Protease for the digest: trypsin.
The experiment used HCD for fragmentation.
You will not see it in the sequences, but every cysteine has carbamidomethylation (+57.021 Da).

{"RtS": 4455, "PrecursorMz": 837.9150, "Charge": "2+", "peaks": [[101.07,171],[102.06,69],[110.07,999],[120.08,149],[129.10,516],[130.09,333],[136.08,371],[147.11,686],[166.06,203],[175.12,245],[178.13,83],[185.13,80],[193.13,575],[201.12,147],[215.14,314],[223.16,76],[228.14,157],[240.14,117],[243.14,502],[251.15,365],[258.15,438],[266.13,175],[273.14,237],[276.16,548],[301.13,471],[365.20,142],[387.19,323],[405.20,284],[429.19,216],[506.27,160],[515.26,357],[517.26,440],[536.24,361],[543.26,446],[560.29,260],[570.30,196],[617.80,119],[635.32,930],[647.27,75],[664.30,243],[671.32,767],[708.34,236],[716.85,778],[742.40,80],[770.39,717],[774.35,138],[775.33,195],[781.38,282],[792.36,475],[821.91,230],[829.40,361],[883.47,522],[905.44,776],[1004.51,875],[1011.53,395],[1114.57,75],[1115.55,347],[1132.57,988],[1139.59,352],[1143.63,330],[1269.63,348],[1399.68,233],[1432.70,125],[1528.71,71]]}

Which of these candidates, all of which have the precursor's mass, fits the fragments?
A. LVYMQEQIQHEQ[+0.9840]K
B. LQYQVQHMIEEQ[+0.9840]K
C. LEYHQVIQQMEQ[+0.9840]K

C, which is LEYHQVIQQMEQ[+0.9840]K. Count of matched b and y ions: 7 for A, 6 for B and 25 for C.

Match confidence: very high
Labelled peaks: 147.11 y1; 276.16 y2; 405.20 y3; 536.24 y4; 664.30 y5; 792.36 y6; 905.44 y7; 1004.51 y8; 1132.57 y9; 1269.63 y10; 635.32 y10 2+; 1432.70 y11; 716.85 y11 2+; 781.38 y12 2+; 243.14 b2; 543.26 b4; 671.32 b5; 770.39 b6; 883.47 b7; 1011.53 b8; 506.27 b8 2+; 1139.59 b9; 570.30 b9 2+; 1399.68 b11; 1528.71 b12; 129.10 y1-H2O; 130.09 y1-NH3; 258.15 y2-H2O; 387.19 y3-H2O; 647.27 y5-NH3; 774.35 y6-H2O; 775.33 y6-NH3; 1114.57 y9-H2O; 1115.55 y9-NH3; 708.34 y11-NH3 2+; 215.14 a2; 515.26 a4; 742.40 a6; 829.40 precursor-NH3 2+; 228.14 int. QV; 266.13 int. HQ; 273.14 int. YH-CO; 301.13 int. YH; 365.20 int. HQV; 429.19 int. YHQ; 101.07 immonium Q; 102.06 immonium E; 110.07 immonium H; 136.08 immonium Y